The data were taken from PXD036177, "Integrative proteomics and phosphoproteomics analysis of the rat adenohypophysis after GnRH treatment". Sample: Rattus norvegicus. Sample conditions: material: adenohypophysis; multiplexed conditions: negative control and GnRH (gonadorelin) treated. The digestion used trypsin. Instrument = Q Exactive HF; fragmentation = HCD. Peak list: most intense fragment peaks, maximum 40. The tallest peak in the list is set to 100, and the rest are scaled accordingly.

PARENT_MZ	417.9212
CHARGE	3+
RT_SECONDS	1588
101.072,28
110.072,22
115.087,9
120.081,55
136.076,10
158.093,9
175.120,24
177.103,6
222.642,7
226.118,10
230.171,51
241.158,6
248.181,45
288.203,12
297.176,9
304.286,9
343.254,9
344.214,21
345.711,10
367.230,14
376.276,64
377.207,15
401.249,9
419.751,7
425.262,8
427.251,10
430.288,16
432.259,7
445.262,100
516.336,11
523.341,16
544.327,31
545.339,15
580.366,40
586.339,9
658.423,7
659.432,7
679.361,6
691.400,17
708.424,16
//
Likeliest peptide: (+229.16)-NTVQGFK(+229.16) (secure, 99%)
Modifications: a TMT 6/10/11-plex tag on the N-terminus and a TMT 6/10/11-plex tag on K7 | Formula: C51[13C]8H96N12[15N]2O15 | Monoisotopic mass: 1250.7389 Da | Backbone bonds with an ion: 6 of 6 | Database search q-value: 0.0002 | From protein: Heat shock 70 kDa protein 4 (Hspa4, O88600) | Location: 62-68 | Taxon: Rattus norvegicus | Order not fixed by the main ion series: none
Annotated peaks: 101.072 imm Q, 120.081 imm F, 230.171 tag ion, 344.214 b1, 376.276 y1, 427.251 b2-H2O, 445.262 b2, 516.336 a3, 523.341 y2, 544.327 b3, 580.366 y3, 691.400 y4-NH3, 708.424 y4